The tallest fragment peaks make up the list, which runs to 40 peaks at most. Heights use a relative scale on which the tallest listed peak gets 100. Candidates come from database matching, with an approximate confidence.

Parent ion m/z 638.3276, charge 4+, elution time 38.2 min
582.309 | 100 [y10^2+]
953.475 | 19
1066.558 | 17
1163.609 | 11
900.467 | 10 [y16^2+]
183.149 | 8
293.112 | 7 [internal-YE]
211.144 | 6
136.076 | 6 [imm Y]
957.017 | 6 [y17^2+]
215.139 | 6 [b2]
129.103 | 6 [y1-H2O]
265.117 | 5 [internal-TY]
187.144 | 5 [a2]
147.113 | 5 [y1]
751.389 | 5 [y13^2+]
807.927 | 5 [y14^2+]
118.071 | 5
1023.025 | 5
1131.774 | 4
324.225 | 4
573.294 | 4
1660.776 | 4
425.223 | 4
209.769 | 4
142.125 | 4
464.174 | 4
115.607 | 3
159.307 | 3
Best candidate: LTYEMIGQINSHMSVLEDITKK (confidence 90%)
Modified residues: none | Error: -2.2 ppm | Explained intensity: 60% | Bonds covered: 7 of 21 | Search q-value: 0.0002

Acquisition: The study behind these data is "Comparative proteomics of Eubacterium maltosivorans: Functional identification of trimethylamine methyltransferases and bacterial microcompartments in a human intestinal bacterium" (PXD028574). Sample from Eubacterium maltosivorans. The sample: material: cells; medium: basal medium with 2.5 g/L peptone and 2.5 g/L yeast extract; time: late exponential phase. Proteolytic enzyme: trypsin. Mass spectrometer: Orbitrap Exploris 480. Fragmentation method: HCD.